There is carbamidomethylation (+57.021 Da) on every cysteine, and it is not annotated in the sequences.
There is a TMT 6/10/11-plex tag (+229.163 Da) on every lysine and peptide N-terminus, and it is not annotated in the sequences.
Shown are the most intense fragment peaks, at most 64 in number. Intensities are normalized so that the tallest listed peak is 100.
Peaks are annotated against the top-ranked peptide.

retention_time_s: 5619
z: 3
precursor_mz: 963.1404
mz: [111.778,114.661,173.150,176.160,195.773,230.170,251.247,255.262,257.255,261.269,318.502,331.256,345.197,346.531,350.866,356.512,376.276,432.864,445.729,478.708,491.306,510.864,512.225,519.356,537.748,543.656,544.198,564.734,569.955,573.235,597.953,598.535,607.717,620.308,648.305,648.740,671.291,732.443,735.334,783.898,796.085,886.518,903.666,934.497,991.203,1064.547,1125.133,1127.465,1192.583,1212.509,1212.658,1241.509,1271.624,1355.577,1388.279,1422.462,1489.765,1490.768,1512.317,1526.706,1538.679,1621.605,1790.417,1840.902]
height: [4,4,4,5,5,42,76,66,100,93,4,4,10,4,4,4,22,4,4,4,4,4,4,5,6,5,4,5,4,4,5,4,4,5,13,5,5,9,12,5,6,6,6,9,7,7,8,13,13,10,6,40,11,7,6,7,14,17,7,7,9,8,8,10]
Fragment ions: 376.28 y1 | 491.31 y2 | 732.44 y4 | 934.50 y6 | 1192.58 y8 | 345.20 b1 | 648.31 b4 | 735.33 b5 | 1127.47 b8 | 1241.51 b9 | 620.31 a4 | 230.17 cleaved tag
Call: DSSESNDYNPKEESDQIDK
Confidence: confident
Modifications: only the fixed ones | Calculated mass: 2886.3975 Da | Mass error: +0.6 ppm | Share of listed intensity explained: 24% | Cleavages seen: 10 of 18

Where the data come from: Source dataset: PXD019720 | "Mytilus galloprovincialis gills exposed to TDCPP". Derived from Mytilus galloprovincialis. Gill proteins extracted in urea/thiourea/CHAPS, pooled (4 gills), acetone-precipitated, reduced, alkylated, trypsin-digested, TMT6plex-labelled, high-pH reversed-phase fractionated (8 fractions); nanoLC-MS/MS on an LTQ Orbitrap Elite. Sample details: run type: fraction series; material: gills; mixed conditions: control, solvent control (acetone) and TDCPP 10 µg/L at 7 and 28 days; extract: high pH reversed-phase peptide fraction; fraction: fraction 1. The digest was prepared with trypsin. Spectra were acquired on LTQ Orbitrap Elite.